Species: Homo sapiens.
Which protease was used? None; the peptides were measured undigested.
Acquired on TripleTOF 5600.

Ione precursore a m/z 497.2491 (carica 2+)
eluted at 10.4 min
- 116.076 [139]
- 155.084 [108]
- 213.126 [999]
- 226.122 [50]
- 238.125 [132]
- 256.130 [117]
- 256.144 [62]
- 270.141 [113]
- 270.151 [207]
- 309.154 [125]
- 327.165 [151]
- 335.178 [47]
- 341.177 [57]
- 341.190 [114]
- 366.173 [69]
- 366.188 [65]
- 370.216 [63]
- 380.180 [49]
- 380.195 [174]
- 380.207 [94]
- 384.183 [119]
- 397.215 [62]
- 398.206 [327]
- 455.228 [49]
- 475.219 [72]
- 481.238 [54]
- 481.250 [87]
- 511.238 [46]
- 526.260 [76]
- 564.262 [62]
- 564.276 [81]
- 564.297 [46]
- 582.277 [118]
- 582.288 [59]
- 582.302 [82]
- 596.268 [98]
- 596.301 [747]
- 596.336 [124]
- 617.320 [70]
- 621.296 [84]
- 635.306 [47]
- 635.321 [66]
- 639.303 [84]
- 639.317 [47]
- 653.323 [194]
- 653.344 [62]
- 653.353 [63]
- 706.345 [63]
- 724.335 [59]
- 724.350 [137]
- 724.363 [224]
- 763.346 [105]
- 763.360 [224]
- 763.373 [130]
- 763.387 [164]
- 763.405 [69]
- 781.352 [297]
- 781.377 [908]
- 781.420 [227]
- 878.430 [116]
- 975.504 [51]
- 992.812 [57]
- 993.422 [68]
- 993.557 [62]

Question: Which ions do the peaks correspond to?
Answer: 213.126 = y2 +PP, 270.141 = y3 +G, 341.177 = y4 +A, 596.301 = y7 +PSA, 398.206 = b5, 582.288 = b7 +PS, 653.323 = b8 +A, 724.363 = b9 +A, 781.377 = b10 +G, 878.430 = b11 +P, 481.238 = y6-18, 380.195 = b5-18, 564.276 = b7-18, 635.321 = b8-18, 706.345 = b9-18, 763.373 = b10-18, 155.084 = int GP, 226.122 = int AGP, 256.130 = int GPT, 327.165 = int AGPT, 384.183 = int PSAAG

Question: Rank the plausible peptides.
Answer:
- AAGPTPSAAGPP | 99%